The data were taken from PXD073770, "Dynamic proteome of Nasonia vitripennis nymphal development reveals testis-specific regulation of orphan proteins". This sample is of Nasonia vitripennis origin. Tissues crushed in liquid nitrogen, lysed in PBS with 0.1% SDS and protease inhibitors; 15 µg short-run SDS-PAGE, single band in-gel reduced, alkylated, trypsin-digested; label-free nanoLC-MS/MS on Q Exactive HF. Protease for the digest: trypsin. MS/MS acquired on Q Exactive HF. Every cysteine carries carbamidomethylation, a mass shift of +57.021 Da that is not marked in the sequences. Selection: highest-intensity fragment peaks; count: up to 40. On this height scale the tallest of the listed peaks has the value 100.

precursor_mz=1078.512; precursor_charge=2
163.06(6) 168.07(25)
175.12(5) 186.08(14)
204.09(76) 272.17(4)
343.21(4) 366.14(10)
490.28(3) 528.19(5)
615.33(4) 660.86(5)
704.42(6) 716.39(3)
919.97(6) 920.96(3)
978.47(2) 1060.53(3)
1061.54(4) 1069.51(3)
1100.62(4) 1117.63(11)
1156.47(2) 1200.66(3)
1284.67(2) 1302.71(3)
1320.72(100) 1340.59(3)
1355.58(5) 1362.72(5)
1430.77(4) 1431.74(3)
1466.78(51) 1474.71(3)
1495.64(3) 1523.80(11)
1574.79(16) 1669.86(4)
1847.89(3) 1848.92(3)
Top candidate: LSN[+1038.3751]VTLFAPR
Chance of being right: 90%
Mods: an N-glycan of composition HexNAc2Hex3Fuc1 on N3
Chemical formula: C91H150N16O43
Theoretical neutral mass: 2155.0043 Da
Share of listed intensity explained: 78%
Cleavages seen: 5 of 9
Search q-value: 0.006
Stretches of unproven order: L1-V4, T5-L6
Ion assignments:
| m/z | ion |
|---|---|
| 175.12 | y1 |
| 272.17 | y2 |
| 343.21 | y3 |
| 490.28 | y4 |
| 704.42 | y6 |
| 168.07 | ox HexNAc-2H2O |
| 186.08 | ox HexNAc-H2O |
| 204.09 | ox HexNAc |
| 366.14 | ox HexHexNAc |
| 528.19 | ox Hex2HexNAc |
| 660.86 | Y1²⁺ |
| 1117.63 | Y0 |
| 1320.72 | Y1 |
| 1466.78 | Y1+Fuc |
| 1523.80 | Y2 |
| 1669.86 | Y2+Fuc |
| 1847.89 | Y4 |